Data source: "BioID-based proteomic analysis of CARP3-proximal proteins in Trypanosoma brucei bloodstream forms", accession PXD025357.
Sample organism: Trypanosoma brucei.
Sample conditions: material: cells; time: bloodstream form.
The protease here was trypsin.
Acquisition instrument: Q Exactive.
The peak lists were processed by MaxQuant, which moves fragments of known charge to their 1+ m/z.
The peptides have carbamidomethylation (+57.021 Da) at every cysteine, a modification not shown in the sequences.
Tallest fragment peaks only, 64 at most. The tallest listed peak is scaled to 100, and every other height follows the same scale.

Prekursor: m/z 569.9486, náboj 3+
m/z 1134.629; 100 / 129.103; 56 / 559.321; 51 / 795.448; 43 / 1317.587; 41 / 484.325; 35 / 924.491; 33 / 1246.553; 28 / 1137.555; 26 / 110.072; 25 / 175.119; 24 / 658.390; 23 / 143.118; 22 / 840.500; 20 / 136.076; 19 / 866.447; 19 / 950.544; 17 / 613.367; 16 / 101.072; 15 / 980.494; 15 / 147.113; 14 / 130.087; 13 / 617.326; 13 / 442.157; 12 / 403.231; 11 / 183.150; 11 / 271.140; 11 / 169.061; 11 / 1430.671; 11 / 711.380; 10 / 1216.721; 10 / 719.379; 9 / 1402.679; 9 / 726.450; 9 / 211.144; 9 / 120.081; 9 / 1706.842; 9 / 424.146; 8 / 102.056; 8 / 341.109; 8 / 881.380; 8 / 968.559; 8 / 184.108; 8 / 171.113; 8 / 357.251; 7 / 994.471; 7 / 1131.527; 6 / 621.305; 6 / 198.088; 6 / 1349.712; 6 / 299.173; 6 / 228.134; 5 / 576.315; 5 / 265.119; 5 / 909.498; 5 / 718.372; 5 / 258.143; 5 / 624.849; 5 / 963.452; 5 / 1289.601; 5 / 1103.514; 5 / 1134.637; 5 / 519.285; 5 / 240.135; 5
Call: EGGDTNPLEHVGVVER
Posterior probability: 0.99
Could also be: none in contention
Molecular formula: C71H114N22O27
Intensity explained: 37%
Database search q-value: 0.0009
Measured neutral mass: 1706.824 Da
Fragment assignments:
- 175.119: y(1) +R
- 403.231: y(3) +VE
- 559.321: y(5) +GV
- 658.390: y(6) +V
- 795.448: y(7) +H
- 924.491: y(8) +E
- 1134.629: y(10) +PL
- 1349.712: y(12) +TN
- 169.061: b(2)-H2O
- 341.109: b(4)-H2O
- 442.157: b(5)-H2O
- 102.056: a(1)
- 576.315: internal PLEHV
- 110.072: imm(H)